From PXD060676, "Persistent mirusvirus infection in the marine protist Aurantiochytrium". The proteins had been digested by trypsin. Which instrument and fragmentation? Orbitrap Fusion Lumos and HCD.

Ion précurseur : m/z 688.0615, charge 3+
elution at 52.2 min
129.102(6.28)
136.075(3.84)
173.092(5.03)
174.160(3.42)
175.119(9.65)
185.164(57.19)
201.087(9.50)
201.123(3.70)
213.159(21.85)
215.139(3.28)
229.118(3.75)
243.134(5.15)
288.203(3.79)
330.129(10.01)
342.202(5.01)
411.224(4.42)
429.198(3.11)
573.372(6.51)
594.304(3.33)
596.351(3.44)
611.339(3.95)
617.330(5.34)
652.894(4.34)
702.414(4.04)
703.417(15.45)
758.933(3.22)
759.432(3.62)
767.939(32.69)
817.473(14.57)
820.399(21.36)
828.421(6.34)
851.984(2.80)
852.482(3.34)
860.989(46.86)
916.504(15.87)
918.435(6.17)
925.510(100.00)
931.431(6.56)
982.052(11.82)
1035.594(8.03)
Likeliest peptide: no reliable match